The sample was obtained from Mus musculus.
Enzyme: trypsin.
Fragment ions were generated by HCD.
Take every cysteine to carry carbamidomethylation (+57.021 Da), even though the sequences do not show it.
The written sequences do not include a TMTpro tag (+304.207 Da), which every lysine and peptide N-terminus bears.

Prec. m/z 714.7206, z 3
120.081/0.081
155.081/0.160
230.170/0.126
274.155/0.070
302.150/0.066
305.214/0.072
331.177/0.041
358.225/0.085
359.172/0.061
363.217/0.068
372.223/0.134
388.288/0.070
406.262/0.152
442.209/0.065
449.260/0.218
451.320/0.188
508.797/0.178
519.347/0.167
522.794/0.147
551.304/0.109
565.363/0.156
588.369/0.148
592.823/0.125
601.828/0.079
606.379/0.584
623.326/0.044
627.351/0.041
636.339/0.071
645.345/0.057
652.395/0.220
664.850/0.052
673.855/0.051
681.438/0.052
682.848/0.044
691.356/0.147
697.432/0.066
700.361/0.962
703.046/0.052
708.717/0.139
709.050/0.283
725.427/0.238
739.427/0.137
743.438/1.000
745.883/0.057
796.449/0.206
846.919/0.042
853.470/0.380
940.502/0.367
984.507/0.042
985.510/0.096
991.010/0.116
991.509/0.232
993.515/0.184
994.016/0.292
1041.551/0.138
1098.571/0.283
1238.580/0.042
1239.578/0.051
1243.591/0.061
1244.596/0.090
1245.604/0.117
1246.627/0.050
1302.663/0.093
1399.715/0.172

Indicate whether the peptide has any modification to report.
No, nothing to report.

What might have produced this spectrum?
#1 TLSHPGFGTSGGSSNK: 99%

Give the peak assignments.
| m/z | ion |
|---|---|
| 743.438 | b4 |
| 700.361 | y12^2 |
| 606.379 | b3 |
| 853.470 | y6 |
| 940.502 | y7 |
| 709.050 | precursor-17^3 |
| 1098.571 | y9 |
| 725.427 | b4-18 |
| 652.395 | y3 |
| 449.260 | b6^2 |
| 796.449 | y5 |
| 451.320 | y1 |
| 1399.715 | y12 |
| 519.347 | b2 |
| 155.081 | PG internal |
| 565.363 | y2 |
| 406.262 | b1 |
| 588.369 | b3-18 |
| 522.794 | b7^2 |
| 691.356 | y12-18^2 |
| 708.717 | precursor-18^3 |
| 1041.551 | y8 |
| 739.427 | y4 |
| 372.223 | b4^2 |
| 592.823 | b9-18^2 |
| 551.304 | b8^2 |
| 1302.663 | y11 |
| 120.081 | F immonium |
| 601.828 | b9^2 |
| 305.214 | tag ion |
| 636.339 | b10-18^2 |
| 363.217 | b4-18^2 |
| 302.150 | PGF internal |
| 359.172 | PGFG internal |
| 645.345 | b10^2 |
| 745.883 | b13^2 |
| 664.850 | b11-18^2 |
| 673.855 | b11^2 |
| 623.326 | y10^2 |

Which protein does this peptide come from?
Bromodomain-containing protein 2 (Brd2, Q7JJ13), residues 597 to 612.

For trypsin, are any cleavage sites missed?
No.

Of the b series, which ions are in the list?
b1, b2, b3, b4, b6, b7, b8, b9, b10, b11 and b13.